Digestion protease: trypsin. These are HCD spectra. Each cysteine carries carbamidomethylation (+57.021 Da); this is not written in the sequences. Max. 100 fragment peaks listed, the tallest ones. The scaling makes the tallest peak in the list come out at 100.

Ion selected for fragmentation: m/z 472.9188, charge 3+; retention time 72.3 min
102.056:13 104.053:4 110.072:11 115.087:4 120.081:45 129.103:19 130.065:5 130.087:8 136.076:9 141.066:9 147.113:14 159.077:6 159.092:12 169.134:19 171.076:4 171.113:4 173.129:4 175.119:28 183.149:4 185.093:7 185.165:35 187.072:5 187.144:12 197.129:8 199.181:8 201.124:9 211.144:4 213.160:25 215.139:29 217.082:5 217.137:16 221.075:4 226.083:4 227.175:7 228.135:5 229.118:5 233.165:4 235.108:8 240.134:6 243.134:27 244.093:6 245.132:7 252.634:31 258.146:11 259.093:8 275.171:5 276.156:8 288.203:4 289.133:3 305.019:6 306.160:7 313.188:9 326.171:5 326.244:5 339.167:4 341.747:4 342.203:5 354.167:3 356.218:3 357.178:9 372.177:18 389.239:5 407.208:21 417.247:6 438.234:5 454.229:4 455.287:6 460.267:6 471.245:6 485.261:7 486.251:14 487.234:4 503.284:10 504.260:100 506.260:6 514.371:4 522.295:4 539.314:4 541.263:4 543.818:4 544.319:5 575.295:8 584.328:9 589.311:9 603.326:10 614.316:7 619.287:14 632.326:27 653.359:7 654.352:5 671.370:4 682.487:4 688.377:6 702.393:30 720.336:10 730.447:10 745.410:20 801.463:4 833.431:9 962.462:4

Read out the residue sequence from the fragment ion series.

Charge 3+ and m/z 472.9188 put the neutral mass of the precursor at 1415.735 Da.

y ions read from the C-terminal end; the starting point is water plus a proton (19.018):
y1 175.119: +156.101 = R
y2 306.160: +131.041 = M
y3 407.208: +101.048 = T
y4 504.260: +97.052 = P
y5 619.287: +115.027 = D
y6 720.336: +101.049 = T
y8 962.462: +242.126 = possibly E + L/I, or K + N (order not shown)
Mass difference, last y ion to MH+: 454.28 = a stretch that the mass alone does not identify

The b series is read from the N-terminus and starts from a proton (1.007):
b2 213.160: +212.153 = possibly L/I + V (order not shown)
b3 326.244: +113.084 = L/I
b4 455.287: +129.043 = E
b5 584.328: +129.041 = E

Across the two ladders, b 584.328 to the complement of y 720.336: 113.09 = L/I

That gives [212.153 Da]LEELTDPTMR; these steps do not settle the rest. Leu and Ile weigh the same, so both are written L.

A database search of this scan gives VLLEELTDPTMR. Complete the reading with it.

212.153 = VL (calculated 212.152)
Calculated mass 1415.733 Da; observed 1415.735 Da.

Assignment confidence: confident
Labelled peaks: y1+ at 175.119 | y2+ at 306.160 | y3+ at 407.208 | y4+ at 504.260 | y4++ at 252.634 | y5+ at 619.287 | y6+ at 720.336 | y8+ at 962.462 | b2+ at 213.160 | b3+ at 326.244 | b4+ at 455.287 | b5+ at 584.328 | y2-NH3+ at 289.133 | y4-H2O+ at 486.251 | y4-NH3+ at 487.234 | a2+ at 185.165 | int(LEE-H2O) at 354.167 | int(LLE) at 356.218 | int(LEE) at 372.177 | int(LLEE) at 485.261 | imm(E) at 102.056 | imm(M) at 104.053